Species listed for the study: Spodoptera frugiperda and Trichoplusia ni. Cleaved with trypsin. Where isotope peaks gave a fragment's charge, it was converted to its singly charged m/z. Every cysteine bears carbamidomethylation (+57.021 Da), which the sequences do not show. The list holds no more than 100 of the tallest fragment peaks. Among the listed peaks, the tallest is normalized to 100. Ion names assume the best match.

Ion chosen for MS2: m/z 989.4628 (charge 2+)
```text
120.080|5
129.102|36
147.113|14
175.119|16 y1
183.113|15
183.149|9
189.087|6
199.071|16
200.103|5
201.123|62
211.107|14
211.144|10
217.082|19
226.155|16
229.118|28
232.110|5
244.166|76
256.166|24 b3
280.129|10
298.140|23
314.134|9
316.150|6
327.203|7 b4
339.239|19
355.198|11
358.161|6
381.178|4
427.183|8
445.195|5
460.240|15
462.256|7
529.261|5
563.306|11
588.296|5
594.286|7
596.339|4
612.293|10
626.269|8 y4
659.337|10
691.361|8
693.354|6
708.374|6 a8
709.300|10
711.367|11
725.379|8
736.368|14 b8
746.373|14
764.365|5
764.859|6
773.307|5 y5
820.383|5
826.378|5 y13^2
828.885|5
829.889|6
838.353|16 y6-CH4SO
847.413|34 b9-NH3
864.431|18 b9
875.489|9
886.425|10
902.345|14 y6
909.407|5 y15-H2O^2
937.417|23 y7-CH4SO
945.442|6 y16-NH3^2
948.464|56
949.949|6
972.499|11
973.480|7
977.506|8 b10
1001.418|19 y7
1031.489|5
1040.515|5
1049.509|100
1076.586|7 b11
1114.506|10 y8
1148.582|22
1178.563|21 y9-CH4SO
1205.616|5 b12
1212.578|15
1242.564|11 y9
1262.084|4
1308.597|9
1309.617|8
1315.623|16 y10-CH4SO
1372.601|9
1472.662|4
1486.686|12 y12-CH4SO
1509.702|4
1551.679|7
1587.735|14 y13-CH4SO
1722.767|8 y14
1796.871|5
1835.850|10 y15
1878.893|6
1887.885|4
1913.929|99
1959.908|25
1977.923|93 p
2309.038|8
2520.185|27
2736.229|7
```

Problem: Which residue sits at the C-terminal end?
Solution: Arginine, symbol R.

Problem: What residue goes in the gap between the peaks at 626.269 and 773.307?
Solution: Gap of 147.038 observed, consistent with residue mass 147.035 for methionine (M) with oxidation.

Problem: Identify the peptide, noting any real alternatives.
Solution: AALATGNHQIVEM[+15.9949]CYQR
Confidence: confident